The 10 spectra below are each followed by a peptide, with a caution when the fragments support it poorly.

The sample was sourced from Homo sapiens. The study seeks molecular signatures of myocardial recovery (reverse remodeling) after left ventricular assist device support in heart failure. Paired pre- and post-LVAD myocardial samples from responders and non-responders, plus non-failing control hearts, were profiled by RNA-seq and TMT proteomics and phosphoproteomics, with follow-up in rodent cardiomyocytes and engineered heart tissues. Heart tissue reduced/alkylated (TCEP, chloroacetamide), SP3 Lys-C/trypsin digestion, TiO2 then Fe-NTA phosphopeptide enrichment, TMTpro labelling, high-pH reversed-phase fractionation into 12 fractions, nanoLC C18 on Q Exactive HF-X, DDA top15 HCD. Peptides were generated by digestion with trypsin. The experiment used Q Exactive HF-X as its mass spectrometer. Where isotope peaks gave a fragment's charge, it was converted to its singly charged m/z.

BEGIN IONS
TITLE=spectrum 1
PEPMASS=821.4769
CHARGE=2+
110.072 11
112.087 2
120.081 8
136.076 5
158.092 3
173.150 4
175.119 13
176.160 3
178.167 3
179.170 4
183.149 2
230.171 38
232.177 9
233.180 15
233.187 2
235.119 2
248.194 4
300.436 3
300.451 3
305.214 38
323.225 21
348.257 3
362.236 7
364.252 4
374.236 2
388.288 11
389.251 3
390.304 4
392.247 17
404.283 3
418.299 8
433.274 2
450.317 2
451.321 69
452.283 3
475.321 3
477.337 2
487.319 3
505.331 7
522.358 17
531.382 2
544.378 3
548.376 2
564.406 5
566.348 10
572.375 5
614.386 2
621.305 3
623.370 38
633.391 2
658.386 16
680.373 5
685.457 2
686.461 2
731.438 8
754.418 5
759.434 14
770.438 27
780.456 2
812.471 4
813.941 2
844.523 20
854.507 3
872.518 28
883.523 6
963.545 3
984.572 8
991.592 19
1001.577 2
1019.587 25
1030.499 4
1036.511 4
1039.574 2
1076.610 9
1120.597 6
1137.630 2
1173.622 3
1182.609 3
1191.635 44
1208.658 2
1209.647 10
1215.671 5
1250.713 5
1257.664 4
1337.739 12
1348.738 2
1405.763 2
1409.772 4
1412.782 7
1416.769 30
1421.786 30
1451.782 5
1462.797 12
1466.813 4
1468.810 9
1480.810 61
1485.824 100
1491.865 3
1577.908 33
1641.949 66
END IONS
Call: [TMTpro]-SLH[Oxidation]TLFGDK[TMTpro] (90%)
Matched peaks:
451.321 y1
1641.949 parent
1191.635 b8
305.214 whole tag
623.370 y3
872.518 b5
770.438 y4
1019.587 b6
844.523 a5
991.592 a6
392.247 b1
658.386 b3
759.434 b4
110.072 imm H
566.348 y2
1076.610 b7
120.081 imm F
984.572 y6
731.438 a4
505.331 b2
883.523 y5
1120.597 y7-NH3
1250.713 y8
364.252 a1
812.471 parent-H2O²⁺
854.507 b5-H2O
1173.622 b8-H2O
487.319 b2-H2O
1137.630 y7
1001.577 b6-H2O
477.337 a2

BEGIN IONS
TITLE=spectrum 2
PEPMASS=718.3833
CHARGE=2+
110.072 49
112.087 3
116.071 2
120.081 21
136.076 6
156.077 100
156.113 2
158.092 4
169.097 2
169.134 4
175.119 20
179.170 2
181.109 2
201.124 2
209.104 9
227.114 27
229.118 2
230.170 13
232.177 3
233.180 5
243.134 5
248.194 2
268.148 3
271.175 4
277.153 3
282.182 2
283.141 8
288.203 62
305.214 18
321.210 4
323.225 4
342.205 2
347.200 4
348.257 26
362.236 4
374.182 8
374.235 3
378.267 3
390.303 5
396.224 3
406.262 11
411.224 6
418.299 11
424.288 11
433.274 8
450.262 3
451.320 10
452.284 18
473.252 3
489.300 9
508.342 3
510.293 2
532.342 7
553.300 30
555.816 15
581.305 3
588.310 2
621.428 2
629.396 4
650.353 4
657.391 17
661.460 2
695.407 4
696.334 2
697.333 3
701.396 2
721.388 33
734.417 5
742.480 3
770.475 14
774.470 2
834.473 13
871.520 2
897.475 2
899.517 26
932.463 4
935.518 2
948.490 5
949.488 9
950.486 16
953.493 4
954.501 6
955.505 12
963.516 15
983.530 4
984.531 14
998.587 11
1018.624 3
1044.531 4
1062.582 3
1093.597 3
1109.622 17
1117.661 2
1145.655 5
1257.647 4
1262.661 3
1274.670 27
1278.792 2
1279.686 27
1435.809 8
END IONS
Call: [TMTpro]-TM[Oxidation]PALEVFAH (99%)
Matched peaks:
156.077 y1
110.072 imm H
721.388 b4
553.300 b2
227.114 y2
899.517 b6-CH4SO
120.081 imm F
305.214 whole tag
657.391 b4-CH4SO
963.516 b6
770.475 b5-CH4SO
834.473 b5
406.262 b1
998.587 b7-CH4SO
489.300 b2-CH4SO
209.104 y2-H2O
374.182 y3
411.224 internal PALE
1145.655 b8-CH4SO
650.353 b3
1062.582 b7
473.252 y4
378.267 a1
935.518 a6
342.205 internal LEV
282.182 internal PAL
510.293 internal PALEV

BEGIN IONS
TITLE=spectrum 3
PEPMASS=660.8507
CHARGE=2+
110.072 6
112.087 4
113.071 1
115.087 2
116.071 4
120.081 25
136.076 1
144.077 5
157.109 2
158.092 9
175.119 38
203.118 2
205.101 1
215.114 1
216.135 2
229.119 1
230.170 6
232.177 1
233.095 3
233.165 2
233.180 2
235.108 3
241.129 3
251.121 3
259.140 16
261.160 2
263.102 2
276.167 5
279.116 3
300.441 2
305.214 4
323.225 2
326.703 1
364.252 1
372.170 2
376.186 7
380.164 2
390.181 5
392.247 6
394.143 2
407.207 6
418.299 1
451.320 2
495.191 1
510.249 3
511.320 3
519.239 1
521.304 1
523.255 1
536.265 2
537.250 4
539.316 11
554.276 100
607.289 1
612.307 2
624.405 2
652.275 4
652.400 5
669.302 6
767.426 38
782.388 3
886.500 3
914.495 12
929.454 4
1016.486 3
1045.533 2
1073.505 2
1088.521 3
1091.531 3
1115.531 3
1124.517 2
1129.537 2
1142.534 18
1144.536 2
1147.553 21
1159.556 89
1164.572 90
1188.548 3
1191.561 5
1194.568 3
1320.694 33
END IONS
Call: [TMTpro]-SFIDFMTR (99%)
Matched peaks:
554.276 y4
175.119 y1
767.426 b4
1320.694 parent
120.081 imm F
259.140 y2-NH3
914.495 b5
539.316 b2
158.092 y1-NH3
376.186 internal FID
392.247 b1
407.207 y3
669.302 y5
276.167 y2
652.400 b3
390.181 y3-NH3
537.250 y4-NH3
112.087 imm R-NH3
305.214 whole tag
929.454 y7
652.275 y5-NH3
251.121 internal FM-CO
782.388 y6
886.500 a5
233.095 internal MT
235.108 internal DF-CO
511.320 a2
279.116 internal FM
233.165 internal FI-CO
263.102 internal DF
624.405 a3
380.164 internal FMT
536.265 y4-H2O
1045.533 b6
157.109 y1-H2O
261.160 internal FI
394.143 internal DFM
229.119 internal ID
364.252 a1
521.304 b2-H2O
205.101 internal MT-CO
495.191 internal DFMT
523.255 internal FIDF

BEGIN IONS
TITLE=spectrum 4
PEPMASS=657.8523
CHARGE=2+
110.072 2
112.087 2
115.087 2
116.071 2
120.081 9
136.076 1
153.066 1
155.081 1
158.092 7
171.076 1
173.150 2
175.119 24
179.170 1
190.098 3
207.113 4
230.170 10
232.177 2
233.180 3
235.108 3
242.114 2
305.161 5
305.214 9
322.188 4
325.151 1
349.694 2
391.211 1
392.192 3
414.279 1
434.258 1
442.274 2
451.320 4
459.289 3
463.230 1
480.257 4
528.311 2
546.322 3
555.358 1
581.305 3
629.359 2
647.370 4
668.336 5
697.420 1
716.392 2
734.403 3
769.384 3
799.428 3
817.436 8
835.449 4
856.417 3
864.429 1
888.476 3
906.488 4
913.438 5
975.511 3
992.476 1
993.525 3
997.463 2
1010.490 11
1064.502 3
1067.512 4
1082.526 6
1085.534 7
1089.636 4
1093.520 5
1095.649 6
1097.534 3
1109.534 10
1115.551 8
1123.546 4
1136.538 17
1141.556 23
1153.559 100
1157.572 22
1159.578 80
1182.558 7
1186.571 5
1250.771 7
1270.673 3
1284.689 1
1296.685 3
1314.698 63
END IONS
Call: [TMTpro]-PGSTSTASFR (99%)
Matched peaks:
1314.698 parent
175.119 y1
305.214 whole tag
120.081 imm F
817.436 b6-H2O
158.092 y1-NH3
913.438 y9
305.161 y2-NH3
668.336 y6
647.370 b4
322.188 y2
835.449 b6
480.257 y4
906.488 b7
734.403 b5
769.384 y7
975.511 b8-H2O
392.192 y3-NH3
888.476 b7-H2O
546.322 b3
993.525 b8
581.305 y5
856.417 y8
459.289 b2
629.359 b4-H2O
112.087 imm R-NH3
716.392 b5-H2O
528.311 b3-H2O
463.230 y4-NH3
391.211 y3-H2O

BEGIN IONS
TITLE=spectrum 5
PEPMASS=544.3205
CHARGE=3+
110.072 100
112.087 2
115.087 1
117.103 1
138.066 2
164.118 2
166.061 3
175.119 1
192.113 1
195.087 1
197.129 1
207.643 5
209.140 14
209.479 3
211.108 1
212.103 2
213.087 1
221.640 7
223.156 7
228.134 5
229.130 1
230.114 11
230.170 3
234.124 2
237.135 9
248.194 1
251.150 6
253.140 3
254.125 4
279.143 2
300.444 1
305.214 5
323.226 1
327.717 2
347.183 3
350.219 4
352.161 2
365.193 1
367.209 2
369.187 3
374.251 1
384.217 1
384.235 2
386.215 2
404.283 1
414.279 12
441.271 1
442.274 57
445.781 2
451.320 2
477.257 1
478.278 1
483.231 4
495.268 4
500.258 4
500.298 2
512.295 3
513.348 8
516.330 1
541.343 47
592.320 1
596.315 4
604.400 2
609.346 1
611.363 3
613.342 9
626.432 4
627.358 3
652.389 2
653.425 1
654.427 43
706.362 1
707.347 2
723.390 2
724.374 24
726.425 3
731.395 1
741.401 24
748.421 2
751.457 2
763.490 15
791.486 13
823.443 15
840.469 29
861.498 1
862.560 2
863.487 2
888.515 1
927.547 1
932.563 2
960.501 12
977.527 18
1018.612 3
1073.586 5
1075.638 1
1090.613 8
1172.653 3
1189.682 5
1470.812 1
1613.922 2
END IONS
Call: [TMTpro]-HVLHVQLNRPN (99%)
Matched peaks:
110.072 imm H
442.274 b1
541.343 b2
654.427 b3
840.469 y7
724.374 y6-NH3
741.401 y6
977.527 y8
763.490 a4
823.443 y7-NH3
209.140 internal HV-CO
791.486 b4
960.501 y8-NH3
414.279 a1
230.114 y2
613.342 y5
237.135 internal HV
1090.613 y9
513.348 a2
221.640 b1²⁺
223.156 internal LH-CO
251.150 internal LH
1073.586 y9-NH3
1189.682 y10
228.134 internal VQ
305.214 whole tag
596.315 y5-NH3
626.432 a3
500.258 y4
350.219 internal VLH
483.231 y4-NH3
512.295 internal QLNR
1018.612 b6
1172.653 y10-NH3
369.187 y3-NH3
386.215 y3
327.717 b3²⁺
445.781 b5²⁺
384.235 internal LNR
212.103 y2-H2O
112.087 imm R-NH3
365.193 internal HVQ
213.087 y2-NH3
478.278 internal LHVQ

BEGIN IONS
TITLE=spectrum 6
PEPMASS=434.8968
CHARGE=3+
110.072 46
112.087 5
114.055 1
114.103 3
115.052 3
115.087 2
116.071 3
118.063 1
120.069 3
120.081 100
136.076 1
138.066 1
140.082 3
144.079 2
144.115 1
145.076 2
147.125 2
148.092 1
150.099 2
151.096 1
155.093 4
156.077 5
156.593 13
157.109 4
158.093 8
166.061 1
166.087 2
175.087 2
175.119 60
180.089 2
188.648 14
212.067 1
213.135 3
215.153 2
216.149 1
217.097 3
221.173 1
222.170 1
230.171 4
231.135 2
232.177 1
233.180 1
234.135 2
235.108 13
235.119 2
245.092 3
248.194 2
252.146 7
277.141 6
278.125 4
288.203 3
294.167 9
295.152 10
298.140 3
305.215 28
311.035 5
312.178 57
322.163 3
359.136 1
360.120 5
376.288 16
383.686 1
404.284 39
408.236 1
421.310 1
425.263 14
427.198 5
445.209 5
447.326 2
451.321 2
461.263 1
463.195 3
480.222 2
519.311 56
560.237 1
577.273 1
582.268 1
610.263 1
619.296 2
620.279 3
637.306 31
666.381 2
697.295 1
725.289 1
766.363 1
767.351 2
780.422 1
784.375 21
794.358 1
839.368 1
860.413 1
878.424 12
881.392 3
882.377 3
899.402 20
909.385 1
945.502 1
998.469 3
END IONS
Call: [TMTpro]-VDFD[Dehydrated]DIHR (45%); else [TMTpro]-VDFDD[Dehydrated]IHR (45%)
The doubt is over which residue is modified.
Matched peaks, assuming the first:
120.081 imm F
175.119 y1
312.178 y2
519.311 b2
110.072 imm H
404.284 b1
637.306 y5
305.215 whole tag
784.375 y6
899.402 y7
376.288 a1
425.263 y3
156.593 y2²⁺
878.424 b5
295.152 y2-NH3
294.167 y2-H2O
158.093 y1-NH3
360.120 internal DFD[Dehydrated]
112.087 imm R-NH3
157.109 y1-H2O
620.279 y5-NH3
463.195 internal D[Dehydrated]DIH
213.135 y3²⁺
217.097 internal FD[Dehydrated]-CO
245.092 internal FD[Dehydrated]
882.377 y7-NH3
881.392 y7-H2O
619.296 y5-H2O
666.381 b3
767.351 y6-NH3
408.236 y3-NH3
766.363 y6-H2O
383.686 y6-H2O²⁺
860.413 b5-H2O

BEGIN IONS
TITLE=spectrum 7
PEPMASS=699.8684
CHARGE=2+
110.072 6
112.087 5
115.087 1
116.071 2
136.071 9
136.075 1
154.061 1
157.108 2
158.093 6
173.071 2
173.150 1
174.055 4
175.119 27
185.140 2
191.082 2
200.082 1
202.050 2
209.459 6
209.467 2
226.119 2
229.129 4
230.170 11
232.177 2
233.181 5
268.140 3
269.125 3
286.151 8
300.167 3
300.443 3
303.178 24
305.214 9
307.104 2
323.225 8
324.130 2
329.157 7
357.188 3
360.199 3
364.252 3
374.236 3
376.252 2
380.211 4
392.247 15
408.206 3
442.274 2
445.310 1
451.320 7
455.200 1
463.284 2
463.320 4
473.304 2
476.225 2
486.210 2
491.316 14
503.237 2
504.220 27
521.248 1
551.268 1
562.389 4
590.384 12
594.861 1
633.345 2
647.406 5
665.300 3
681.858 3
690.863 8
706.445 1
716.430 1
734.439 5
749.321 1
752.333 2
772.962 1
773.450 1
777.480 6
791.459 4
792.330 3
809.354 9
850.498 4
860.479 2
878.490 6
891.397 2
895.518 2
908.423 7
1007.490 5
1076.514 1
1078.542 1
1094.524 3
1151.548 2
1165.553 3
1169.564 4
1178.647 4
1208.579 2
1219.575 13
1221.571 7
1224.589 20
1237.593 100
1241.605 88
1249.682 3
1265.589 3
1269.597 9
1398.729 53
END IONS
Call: [TMTpro]-SVVGSGSW[Dioxidation]QR (90%)
Matched peaks:
1398.729 parent
175.119 y1
504.220 y3-NH3
303.178 y2
392.247 b1
491.316 b2
590.384 b3
305.214 whole tag
809.354 y7
690.863 parent-H2O²⁺
286.151 y2-NH3
908.423 y8
878.490 b7
158.093 y1-NH3
647.406 b4
112.087 imm R-NH3
734.439 b5
1007.490 y9
463.320 a2
562.389 a3
791.459 b6
850.498 a7
792.330 y7-NH3
364.252 a1
665.300 y5
473.304 b2-H2O
503.237 y3-H2O
891.397 y8-NH3
752.333 y6
860.479 b7-H2O
157.108 y1-H2O
716.430 b5-H2O
1078.542 b8-H2O
773.450 b6-H2O
706.445 a5
521.248 y3

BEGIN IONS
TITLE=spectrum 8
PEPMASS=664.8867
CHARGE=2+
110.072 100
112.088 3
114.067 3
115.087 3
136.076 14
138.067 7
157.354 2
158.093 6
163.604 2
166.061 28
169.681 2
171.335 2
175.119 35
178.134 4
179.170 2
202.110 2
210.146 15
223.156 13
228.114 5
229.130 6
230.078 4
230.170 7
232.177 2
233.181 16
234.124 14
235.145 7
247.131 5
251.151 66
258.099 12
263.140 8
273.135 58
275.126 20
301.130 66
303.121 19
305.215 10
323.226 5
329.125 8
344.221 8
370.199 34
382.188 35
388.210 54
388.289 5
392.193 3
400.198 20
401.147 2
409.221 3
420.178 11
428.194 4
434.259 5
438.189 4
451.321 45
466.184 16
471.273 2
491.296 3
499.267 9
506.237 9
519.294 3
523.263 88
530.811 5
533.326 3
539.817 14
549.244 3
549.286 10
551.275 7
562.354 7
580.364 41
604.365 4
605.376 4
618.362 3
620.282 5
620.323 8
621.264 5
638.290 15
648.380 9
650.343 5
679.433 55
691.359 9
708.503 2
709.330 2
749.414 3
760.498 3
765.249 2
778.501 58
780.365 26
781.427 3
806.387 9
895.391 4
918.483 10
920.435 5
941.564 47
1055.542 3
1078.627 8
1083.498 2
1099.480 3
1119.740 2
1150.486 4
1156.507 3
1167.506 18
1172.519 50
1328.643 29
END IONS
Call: IHHYVVEK[TMTpro] (99%)
Matched peaks:
110.072 imm H
251.151 b2
778.501 y4
679.433 y3
388.210 b3
941.564 y5
451.321 y1
580.364 y2
370.199 b3-H2O
400.198 internal HYV
136.076 imm Y
539.817 y6²⁺
223.156 a2
305.215 whole tag
499.267 internal HYVV
1078.627 y6
551.275 b4
562.354 y2-H2O
650.343 b5
530.811 y6-H2O²⁺
438.189 internal HHY
760.498 y4-H2O
749.414 b6

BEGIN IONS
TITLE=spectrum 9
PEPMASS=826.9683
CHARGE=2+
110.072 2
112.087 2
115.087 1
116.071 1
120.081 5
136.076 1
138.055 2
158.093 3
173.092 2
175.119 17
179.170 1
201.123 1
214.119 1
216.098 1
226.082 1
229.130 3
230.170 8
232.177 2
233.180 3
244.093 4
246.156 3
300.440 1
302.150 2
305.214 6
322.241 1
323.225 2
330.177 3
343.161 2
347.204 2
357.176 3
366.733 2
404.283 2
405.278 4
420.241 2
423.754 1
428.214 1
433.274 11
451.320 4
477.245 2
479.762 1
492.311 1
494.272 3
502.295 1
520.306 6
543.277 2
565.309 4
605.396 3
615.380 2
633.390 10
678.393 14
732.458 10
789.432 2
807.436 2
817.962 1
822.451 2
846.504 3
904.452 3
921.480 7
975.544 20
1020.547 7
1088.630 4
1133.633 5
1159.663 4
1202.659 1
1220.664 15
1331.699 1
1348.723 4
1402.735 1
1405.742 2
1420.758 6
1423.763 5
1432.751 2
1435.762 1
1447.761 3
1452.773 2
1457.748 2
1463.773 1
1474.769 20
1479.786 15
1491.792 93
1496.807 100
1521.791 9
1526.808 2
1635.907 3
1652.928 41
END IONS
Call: [TMTpro]-QSLVNELAFTAR (99%)
Matched peaks:
1652.928 parent
975.544 b6
175.119 y1
1220.664 y11
678.393 y6
433.274 b1
633.390 b3
732.458 b4
1020.547 y9
921.480 y8
520.306 b2
305.214 whole tag
1133.633 y10
120.081 imm F
1088.630 b7
1159.663 b8
565.309 y5
405.278 a1
605.396 a3
158.093 y1-NH3
494.272 y4
330.177 y3-NH3
904.452 y8-NH3
846.504 b5
229.130 y2-NH3
246.156 y2
357.176 internal NEL
347.204 y3
112.087 imm R-NH3
807.436 y7
477.245 y4-NH3
615.380 b3-H2O
343.161 internal VNE
789.432 y7-H2O
817.962 parent-H2O²⁺
1202.659 y11-H2O
428.214 internal NELA
502.295 b2-H2O
492.311 a2

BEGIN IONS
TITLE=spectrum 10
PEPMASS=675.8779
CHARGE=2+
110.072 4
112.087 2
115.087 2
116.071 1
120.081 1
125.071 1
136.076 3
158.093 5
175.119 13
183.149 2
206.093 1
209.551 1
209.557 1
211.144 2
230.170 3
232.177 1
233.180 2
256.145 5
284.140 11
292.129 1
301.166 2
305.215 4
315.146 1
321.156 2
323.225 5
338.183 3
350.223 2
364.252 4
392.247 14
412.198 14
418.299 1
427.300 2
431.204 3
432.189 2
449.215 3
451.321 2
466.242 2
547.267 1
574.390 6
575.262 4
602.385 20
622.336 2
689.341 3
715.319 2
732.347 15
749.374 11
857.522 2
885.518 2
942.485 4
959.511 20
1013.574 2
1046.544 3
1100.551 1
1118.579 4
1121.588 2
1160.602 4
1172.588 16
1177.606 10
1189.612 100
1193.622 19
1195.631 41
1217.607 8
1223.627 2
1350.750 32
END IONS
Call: no peptide assigned